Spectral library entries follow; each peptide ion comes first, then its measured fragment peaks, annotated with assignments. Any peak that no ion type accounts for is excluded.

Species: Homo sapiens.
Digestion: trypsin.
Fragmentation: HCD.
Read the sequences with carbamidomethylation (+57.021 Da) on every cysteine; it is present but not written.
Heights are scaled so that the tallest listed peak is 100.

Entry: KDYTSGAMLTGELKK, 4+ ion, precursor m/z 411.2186
104.0531 (54) imm M
129.1021 (100) y1-18
130.0862 (16) y1-17
136.0755 (20) imm Y
147.1125 (24) y1
159.0761 (20) int TG
187.0713 (8) int GE
242.1856 (11) int LK
244.1284 (13) b2
275.2076 (11) y2
288.1187 (8) int TGE
338.2045 (9) y6(2+)
394.7467 (12) y7(2+)
407.1908 (11) b3
490.2291 (15) b4-18
574.3543 (27) y5
652.2884 (10) b6
675.4020 (44) y6
788.4865 (19) y7
Reliability: very high, 99%

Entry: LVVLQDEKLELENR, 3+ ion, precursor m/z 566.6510
171.1486 (3) int VV-28
175.1186 (3) y1
185.1643 (86) a2
199.1430 (3) int VV
213.1591 (51) b2
242.1497 (5) int LQ
244.0918 (4) int QD
289.1607 (15) y2
312.2268 (10) b3
341.2179 (3) int VLQ
373.1336 (3) int QDE
418.2034 (8) y3
451.2563 (3) y7(2+)
456.2473 (3) int VLQD
506.7704 (3) y8-18(2+)
515.7792 (5) y8(2+)
531.2875 (16) y4
573.2924 (9) y9(2+)
628.3157 (17) y10-18(2+)
628.8111 (28) y10-17(2+)
637.3208 (26) y10(2+)
660.3294 (18) y5
693.8625 (49) y11(2+)
734.3926 (3) y12-18(2+)
734.8862 (6) y12-17(2+)
743.3962 (100) y12(2+)
773.4109 (24) y6
792.9302 (13) y13(2+)
901.5075 (11) y7
1030.5461 (8) y8
1145.5743 (15) y9
1273.6364 (7) y10
Reliability: very high, 99%